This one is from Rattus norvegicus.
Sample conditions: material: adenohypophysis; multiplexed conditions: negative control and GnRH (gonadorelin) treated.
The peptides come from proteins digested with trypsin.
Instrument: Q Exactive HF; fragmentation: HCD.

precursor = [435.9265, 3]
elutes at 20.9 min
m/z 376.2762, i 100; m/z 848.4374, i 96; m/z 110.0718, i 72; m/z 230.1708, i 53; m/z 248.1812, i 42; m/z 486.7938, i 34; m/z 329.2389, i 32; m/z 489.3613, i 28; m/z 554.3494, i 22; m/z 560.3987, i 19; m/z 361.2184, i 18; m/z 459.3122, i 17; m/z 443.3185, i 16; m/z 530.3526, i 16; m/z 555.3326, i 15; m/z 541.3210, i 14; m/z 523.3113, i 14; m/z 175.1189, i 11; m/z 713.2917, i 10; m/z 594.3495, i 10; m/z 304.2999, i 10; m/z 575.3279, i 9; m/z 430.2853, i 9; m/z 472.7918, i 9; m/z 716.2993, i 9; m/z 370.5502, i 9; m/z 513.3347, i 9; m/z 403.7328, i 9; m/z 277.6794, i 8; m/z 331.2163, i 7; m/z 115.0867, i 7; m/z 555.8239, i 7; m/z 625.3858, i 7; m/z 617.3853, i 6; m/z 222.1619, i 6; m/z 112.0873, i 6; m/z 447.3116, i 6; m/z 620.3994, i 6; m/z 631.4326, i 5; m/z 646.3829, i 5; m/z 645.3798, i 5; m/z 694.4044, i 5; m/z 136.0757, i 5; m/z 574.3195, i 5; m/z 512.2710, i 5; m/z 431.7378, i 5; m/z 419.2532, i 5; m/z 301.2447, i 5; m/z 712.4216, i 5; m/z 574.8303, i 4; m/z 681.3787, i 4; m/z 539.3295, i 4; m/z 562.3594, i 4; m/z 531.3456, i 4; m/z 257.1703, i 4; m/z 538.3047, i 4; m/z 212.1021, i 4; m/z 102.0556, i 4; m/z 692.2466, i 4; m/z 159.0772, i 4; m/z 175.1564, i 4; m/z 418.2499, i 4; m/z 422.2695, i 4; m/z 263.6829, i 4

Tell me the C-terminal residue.
K = lysine.

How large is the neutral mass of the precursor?
That works out to 1304.758 Da: (m/z − 1.00728) × 3.

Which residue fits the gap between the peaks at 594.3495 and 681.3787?
Taking the difference yields 87.0292, in agreement with serine (S), residue mass 87.0320.

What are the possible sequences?
(+229.16)-VPQASAM(+15.99)K(+229.16)
Chance of being right: 0.99

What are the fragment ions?
230.1708,intact tag
301.2447,a1
329.2389,b1
376.2762,y1
431.7378,y6-H2O^2
459.3122,y2-CH4SO
523.3113,y2
530.3526,y3-CH4SO
554.3494,b3
594.3495,y3
617.3853,y4-CH4SO
625.3858,b4
681.3787,y4
694.4044,b5-H2O
712.4216,b5

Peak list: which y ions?
y1, y2, y3 and y4.

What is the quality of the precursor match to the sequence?
The calculated m/z comes out at 435.9249, for an error of +3.7 ppm.

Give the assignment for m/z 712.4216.
The ion observed at m/z 712.4216 is b5. It represents the first 5 residues (VPQAS), charge 1+.

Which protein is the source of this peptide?
Adenosylhomocysteinase-like 2 (Ahcyl2, A0A8I6ABA9), residues 119 to 126.